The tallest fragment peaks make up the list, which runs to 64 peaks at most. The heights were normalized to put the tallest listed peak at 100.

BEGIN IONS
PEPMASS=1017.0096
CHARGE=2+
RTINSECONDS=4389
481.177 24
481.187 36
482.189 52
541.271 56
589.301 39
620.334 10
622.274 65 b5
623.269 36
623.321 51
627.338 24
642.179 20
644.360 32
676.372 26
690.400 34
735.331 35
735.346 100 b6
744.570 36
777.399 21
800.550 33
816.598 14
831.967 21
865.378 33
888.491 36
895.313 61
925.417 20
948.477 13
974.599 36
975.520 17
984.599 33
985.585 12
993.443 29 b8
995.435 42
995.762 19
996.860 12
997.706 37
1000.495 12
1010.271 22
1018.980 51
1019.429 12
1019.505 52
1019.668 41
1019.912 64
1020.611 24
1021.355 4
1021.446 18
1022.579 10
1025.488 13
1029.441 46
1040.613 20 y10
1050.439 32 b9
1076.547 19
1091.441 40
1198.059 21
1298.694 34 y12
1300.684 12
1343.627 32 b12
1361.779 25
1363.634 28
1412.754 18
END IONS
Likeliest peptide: C[+39.9949]DLHLLEEGPPVTTVLTR 35%

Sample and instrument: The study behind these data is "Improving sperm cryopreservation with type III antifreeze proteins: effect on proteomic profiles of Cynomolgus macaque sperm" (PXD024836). Sample details: organism: Macaca fascicularis; material: sperm. Peptides were generated by digestion with trypsin. Acquired on timsTOF Pro.